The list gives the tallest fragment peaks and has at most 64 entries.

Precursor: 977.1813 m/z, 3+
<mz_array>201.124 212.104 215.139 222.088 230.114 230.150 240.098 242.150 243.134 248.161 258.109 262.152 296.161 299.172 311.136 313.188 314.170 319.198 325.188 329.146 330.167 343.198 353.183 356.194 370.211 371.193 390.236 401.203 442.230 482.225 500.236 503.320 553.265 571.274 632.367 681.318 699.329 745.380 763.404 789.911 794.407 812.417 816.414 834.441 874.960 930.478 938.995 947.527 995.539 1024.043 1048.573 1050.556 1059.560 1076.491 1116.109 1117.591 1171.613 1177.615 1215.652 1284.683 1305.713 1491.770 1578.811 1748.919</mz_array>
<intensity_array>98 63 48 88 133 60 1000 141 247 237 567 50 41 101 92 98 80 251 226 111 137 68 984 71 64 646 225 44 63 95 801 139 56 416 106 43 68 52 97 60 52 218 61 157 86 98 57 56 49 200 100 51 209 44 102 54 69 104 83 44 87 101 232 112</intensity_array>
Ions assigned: y2 +TK 248.161 | y3 +A 319.198 | y4 +A 390.236 | y5 +L 503.320 | y6 +E 632.367 | y7 +M 763.404 | y8 +A 834.441 | y9 +L 947.527 | y10 +T 1048.573 | y11 +E 1177.615 | y12 +K 1305.713 | y14 +GE 1491.770 | y15 +S 1578.811 | y15²⁺ 789.911 | y17 +GI 1748.919 | y17²⁺ 874.960 | y18²⁺ +Q 938.995 | y19²⁺ +L 995.539 | y20²⁺ +G 1024.043 | y21²⁺ +A 1059.560 | y22²⁺ +L 1116.109 | y24²⁺ +AQ 1215.652 | b3 +[+27.9949]-AAS 258.109 | b4 +L 371.193 | b5 +E 500.236 | b6 +A 571.274 | b7 +Q 699.329 | b8 +L 812.417 | y2-H2O 230.150 | y21-H2O²⁺ 1050.556 | y23-NH3²⁺ 1171.613 | b3-H2O 240.098 | b4-H2O 353.183 | b5-H2O 482.225 | b6-H2O 553.265 | b7-H2O 681.318 | b8-H2O 794.407 | a3 230.114 | a4 343.198 | int. SL 201.124 | int. TL 215.139 | int. QL 242.150 | int. LE 243.134 | int. LEA-H2O 296.161 | int. GLQ 299.172 | int. EAQ-H2O 311.136 | int. AQL 313.188 | int. LEA 314.170 | int. EAQ 329.146 | int. SLE 330.167 | int. GLQG 356.194 | int. QLAG 370.211 | int. ASLE 401.203 | int. LEAQ 442.230
Best candidate: [+27.9949]-AASLEAQLAGLQGISGEKETLAMELAATK (prob. 0.90)
Mods: formylation on the N-terminus
Calculated monoisotopic mass: 2928.5114 Da
Matched intensity: 92%
Cleavages seen: 23 of 28
Protein match: Putative Outer membrane protein, OmpA/MotB family (NITMOv2_0198, A0A0K2G6R5)
Residues: 210-238
Species: Nitrospira moscoviensis
Measured neutral mass: 2928.522 Da

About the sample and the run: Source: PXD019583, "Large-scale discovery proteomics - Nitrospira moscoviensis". Source species: Nitrospira moscoviensis. Recorded for this sample: strain: M-1; genome: NZ_CP011801.1; material: cells; medium: NOB mineral salts medium with nitrite; setting: membrane bioreactor, steady state; extract: membrane protein fraction (DDM solubilised). Digestion enzyme: trypsin. Acquisition instrument: Q Exactive.